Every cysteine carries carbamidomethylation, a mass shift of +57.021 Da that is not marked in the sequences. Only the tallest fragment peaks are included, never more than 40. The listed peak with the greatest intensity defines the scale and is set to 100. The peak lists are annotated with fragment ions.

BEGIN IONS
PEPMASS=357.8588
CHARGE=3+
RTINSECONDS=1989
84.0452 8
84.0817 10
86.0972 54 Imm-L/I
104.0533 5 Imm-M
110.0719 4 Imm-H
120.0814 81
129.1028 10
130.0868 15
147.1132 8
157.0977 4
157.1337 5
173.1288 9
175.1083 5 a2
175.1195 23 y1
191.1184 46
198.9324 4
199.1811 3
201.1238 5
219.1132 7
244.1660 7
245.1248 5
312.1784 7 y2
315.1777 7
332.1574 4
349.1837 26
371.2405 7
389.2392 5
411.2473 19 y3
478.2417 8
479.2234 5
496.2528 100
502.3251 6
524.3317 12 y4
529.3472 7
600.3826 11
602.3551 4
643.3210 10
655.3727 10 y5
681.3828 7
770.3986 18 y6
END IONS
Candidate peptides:
1. TTVDMIVHR (high)
Chemical formula: C45H78N14O14S; Calculated mass: 1070.5543 Da; Bonds covered: 6 of 8; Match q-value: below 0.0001

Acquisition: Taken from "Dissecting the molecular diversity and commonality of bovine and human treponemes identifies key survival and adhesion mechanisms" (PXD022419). Sample conditions: organism: Treponema phagedenis; material: cell pellet. Proteins were proteolysed with trypsin. Acquired on Q Exactive.